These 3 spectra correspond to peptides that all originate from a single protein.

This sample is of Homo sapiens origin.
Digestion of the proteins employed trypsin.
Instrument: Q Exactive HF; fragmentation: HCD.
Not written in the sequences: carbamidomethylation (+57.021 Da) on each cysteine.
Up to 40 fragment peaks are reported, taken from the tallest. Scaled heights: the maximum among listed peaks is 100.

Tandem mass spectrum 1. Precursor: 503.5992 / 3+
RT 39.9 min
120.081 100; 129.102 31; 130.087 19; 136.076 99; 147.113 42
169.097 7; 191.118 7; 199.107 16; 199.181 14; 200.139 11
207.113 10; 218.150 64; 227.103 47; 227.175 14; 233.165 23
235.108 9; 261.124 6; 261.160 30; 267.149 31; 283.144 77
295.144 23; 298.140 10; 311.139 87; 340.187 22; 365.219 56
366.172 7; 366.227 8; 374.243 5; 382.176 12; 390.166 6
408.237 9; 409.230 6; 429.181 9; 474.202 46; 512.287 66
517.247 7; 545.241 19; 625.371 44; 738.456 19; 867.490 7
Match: YFYAPELLFFAK
ID confidence: very strong, 99%
Assigned peaks: y1 (147.113) | y2 (218.150) | y3 (365.219) | y4 (512.287) | y5 (625.371) | y6 (738.456) | y7 (867.490) | b2 (311.139) | b3 (474.202) | b4 (545.241) | y1-H2O (129.102) | y1-NH3 (130.087) | y2-H2O (200.139) | a2 (283.144) | a4 (517.247) | int AP (169.097) | int PE-CO (199.107) | int LL-CO (199.181) | int YA-CO (207.113) | int PE (227.103) | int LL (227.175) | int LF-CO (233.165) | int YA (235.108) | int LF (261.160) | int FF-CO (267.149) | int FF (295.144) | int APE (298.140) | int PEL (340.187) | int LLF (374.243) | int FYA (382.176) | imm. F (120.081) | imm. Y (136.076)

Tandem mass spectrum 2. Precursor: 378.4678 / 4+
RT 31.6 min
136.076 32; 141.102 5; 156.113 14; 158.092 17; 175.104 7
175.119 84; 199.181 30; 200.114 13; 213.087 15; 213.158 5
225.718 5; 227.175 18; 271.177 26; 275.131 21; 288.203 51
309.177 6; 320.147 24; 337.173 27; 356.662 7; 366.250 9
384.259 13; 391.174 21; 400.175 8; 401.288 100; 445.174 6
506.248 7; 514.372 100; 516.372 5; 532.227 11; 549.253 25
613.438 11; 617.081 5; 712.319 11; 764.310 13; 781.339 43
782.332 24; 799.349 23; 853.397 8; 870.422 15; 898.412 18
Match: (+43.01)-RHPDYSVVLLLR
ID confidence: strong, 90%
Assigned peaks: y1 (175.119) | y2 (288.203) | y3 (401.288) | y4 (514.372) | y5 (613.438) | b1 (200.114) | b2 (337.173) | b4 (549.253) | b4++ (275.131) | b5 (712.319) | b5++ (356.662) | b6 (799.349) | b6++ (400.175) | b7 (898.412) | y1-NH3 (158.092) | y2-NH3 (271.177) | y3-NH3 (384.259) | b2-NH3 (320.147) | b4-NH3 (532.227) | b6-H2O (781.339) | b6-H2O++ (391.174) | a2 (309.177) | a7 (870.422) | int LL-CO (199.181) | int PD (213.087) | int VL (213.158) | int LL (227.175) | imm. Y (136.076)

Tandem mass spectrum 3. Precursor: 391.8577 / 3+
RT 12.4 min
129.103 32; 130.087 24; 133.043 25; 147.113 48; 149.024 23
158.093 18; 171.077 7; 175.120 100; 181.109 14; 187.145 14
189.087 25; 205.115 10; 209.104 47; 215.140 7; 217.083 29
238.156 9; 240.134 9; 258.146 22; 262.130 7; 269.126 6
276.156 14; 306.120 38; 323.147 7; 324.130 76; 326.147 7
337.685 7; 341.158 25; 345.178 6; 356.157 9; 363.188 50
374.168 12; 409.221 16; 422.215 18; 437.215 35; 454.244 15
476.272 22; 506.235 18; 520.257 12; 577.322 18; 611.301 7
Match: HADICTLSEK
ID confidence: very strong, 99%
Assigned peaks: y1 (147.113) | y2 (276.156) | y3 (363.188) | y4 (476.272) | y5 (577.322) | b2 (209.104) | b3 (324.130) | b4 (437.215) | y1-H2O (129.103) | y1-NH3 (130.087) | y2-H2O (258.146) | y3-H2O (345.178) | b3-H2O (306.120) | a2 (181.109) | a4 (409.221) | int TL-CO (187.145) | int SE-CO (189.087) | int TL (215.140) | int SE (217.083) | imm. C(cam) (133.043)

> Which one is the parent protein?
Albumin (ALB, P02768).

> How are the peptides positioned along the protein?
YFYAPELLFFAK (172-183), RHPDYSVVLLLR (361-372), HADICTLSEK (534-543).

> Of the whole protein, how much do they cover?
Covered residues: 34/609 (6%).